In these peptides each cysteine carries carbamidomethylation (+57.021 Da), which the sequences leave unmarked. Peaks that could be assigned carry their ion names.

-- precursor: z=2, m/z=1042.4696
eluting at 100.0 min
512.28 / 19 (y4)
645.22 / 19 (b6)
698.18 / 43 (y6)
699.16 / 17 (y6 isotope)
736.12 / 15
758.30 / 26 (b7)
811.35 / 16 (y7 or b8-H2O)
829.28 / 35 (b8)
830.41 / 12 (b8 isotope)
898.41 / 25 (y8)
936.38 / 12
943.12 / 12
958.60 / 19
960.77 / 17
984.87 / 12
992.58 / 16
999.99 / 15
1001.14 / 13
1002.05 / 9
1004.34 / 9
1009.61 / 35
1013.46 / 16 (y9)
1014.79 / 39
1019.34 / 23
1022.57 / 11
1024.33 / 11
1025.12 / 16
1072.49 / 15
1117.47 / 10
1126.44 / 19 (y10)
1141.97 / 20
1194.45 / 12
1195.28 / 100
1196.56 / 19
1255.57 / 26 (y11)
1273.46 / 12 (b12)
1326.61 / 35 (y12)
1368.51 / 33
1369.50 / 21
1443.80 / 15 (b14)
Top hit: [Gln->pyro-Glu]-QAFDEAIAELDSLGEDSYK - very strong, 99%
Modifications: cyclisation to pyroglutamate on the N-terminus; Chemical formula: C91H134N20O36; Theoretical neutral mass: 2082.9270 Da; Precursor mass error: -1.1 ppm; Backbone bonds with an ion: 10 of 18; Precursor neutral mass: 2082.925 Da

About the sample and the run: Digestion was done with trypsin. Fragmentation | CID. Fragment tolerance: 0.5 m/z.